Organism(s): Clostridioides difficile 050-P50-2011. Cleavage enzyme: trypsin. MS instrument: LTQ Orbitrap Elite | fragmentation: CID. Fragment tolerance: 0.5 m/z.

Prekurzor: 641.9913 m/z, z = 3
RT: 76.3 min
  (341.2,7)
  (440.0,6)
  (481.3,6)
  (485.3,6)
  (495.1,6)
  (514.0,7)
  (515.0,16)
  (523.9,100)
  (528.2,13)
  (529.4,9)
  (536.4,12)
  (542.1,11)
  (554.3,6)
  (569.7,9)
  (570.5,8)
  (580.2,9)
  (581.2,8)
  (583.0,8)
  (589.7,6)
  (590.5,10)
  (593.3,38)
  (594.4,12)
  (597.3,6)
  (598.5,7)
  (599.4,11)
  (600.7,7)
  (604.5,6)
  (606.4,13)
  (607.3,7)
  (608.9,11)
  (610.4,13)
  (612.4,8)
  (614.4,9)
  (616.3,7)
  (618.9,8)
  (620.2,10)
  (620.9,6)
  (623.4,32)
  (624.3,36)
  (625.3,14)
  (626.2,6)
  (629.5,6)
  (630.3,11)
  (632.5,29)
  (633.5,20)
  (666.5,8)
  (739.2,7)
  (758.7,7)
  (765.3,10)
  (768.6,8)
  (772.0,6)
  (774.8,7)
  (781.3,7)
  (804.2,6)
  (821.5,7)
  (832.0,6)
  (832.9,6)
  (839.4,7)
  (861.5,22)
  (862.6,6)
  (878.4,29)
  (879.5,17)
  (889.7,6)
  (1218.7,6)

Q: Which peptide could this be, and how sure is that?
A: FIFNENIPQDLGFVDR (prob. 99%)

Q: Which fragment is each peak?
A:
  523.9 y9(2+)
  536.4 y4
  580.2 y10(2+)
  593.3 y5
  594.4 y5 iso1
  623.4 a5
  666.5 b11(2+)
  765.3 b6
  821.5 y7
  861.5 b7-17
  862.6 b7-17 iso1
  878.4 b7
  879.5 b7 iso1
  1218.7 b10

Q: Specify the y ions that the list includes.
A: y4, y5, y7, y9 and y10.

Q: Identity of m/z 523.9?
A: The peak at m/z 523.9 is the ion y9(2+), which here means the last 9 residues (PQDLGFVDR), charge 2+.